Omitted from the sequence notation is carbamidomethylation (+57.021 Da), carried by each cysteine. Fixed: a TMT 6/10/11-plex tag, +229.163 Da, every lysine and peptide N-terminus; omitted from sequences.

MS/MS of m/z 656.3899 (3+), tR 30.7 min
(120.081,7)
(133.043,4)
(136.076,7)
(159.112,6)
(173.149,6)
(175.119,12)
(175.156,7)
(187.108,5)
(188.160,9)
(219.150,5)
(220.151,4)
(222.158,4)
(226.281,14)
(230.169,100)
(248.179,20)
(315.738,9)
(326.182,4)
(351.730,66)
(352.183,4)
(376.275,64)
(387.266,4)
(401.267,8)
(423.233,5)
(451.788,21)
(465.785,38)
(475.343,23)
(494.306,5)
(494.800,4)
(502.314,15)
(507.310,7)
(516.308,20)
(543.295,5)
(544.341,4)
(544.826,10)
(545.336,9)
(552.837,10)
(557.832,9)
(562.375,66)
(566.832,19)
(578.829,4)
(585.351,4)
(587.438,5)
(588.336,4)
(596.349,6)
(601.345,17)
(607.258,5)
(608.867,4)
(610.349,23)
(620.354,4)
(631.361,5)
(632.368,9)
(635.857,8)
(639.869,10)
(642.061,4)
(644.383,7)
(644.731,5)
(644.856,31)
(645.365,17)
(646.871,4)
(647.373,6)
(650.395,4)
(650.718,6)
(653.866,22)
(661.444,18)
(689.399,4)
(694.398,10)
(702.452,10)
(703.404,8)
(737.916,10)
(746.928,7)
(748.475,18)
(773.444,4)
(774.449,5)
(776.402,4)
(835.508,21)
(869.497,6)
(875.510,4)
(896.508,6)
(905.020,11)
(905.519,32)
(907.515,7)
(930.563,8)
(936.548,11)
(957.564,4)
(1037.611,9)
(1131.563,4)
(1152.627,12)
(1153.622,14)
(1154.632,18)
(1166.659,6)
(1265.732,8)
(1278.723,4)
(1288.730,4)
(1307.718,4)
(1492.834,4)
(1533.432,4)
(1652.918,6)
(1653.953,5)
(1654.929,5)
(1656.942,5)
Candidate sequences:
#1 KDVETTSSVSVK: confident
PTMs: only the fixed ones | Chemical formula: C77[13C]12H154N17[15N]3O28 | Monoisotopic mass: 1966.1555 Da | Mass error: -3.9 ppm | Matched intensity: 59% | Backbone bonds with an ion: 11 of 11 | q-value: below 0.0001 | Measured neutral mass: 1966.148 Da
Explained peaks: 230.169 (cleaved tag); 351.730 (b2(2+)); 562.375 (y3); 376.275 (y1); 465.785 (b4(2+)); 644.856 (b8-H2O(2+)); 475.343 (y2); 610.349 (b7(2+)); 653.866 (b8(2+)); 835.508 (y6); 516.308 (b5(2+)); 566.832 (b6(2+)); 748.475 (y5); 661.444 (y4); 601.345 (b7-H2O(2+)); 936.548 (y7); 694.398 (b9-H2O(2+)); 737.916 (b10-H2O(2+)); 702.452 (b2); 557.832 (b6-H2O(2+)); 1037.611 (y8); 401.267 (b3(2+)); 930.563 (b4); 703.404 (b9(2+)); 1265.732 (y10); 507.310 (b5-H2O(2+)); 746.928 (b10(2+)); 1166.659 (y9); 650.718 (parent-NH3(3+)); 159.112 (int. SV-CO); 187.108 (int. SV); 587.438 (b1); 1492.834 (b10); 1288.730 (b8-H2O); 650.395 (parent-H2O(3+))

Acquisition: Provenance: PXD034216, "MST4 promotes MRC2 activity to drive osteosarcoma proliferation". This sample is of Homo sapiens origin. Sample conditions: strain: SaOS-2; material: osteosarcoma cells; tmt mix: MST4 overexpression and empty vector control, three replicates each. Protease for the digest: trypsin. The spectra come from Orbitrap Fusion, and fragmentation was by HCD.